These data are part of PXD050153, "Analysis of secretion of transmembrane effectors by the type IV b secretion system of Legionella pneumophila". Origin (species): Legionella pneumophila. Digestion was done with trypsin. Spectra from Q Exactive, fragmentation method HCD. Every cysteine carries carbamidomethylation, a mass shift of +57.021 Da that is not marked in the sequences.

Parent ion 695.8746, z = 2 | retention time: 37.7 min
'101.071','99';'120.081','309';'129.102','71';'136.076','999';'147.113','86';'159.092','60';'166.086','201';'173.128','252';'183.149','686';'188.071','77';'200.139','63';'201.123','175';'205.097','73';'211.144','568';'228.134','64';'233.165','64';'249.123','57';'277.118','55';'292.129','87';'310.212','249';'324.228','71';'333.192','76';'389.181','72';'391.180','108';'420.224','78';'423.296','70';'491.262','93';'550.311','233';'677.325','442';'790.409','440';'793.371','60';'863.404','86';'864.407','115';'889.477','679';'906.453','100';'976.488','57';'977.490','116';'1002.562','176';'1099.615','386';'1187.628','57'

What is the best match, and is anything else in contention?
AGYPIVLGEASWK, 99%

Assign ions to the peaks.
136.076 [imm. Y]; 183.149 [int PI-CO]; 889.477 [y8+]; 211.144 [int PI]; 677.325 [y6+]; 790.409 [y7+]; 1099.615 [y10+]; 310.212 [int PIV]; 550.311 [y10++]; 1002.562 [y9+]; 101.071 [a2+]; 491.262 [y4+]; 292.129 [b3+]; 147.113 [y1+]; 420.224 [y3+]; 333.192 [y2+]; 389.181 [b4+]; 129.102 [y1-H2O+]; 423.296 [int PIVL]; 159.092 [imm. W]

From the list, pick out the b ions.
b3 and b4.

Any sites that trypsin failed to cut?
No.

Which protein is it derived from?
cellulase (JBK99_00060, A0AAN5T932), residues 403 to 415; it is shared, with other genes numbering 5.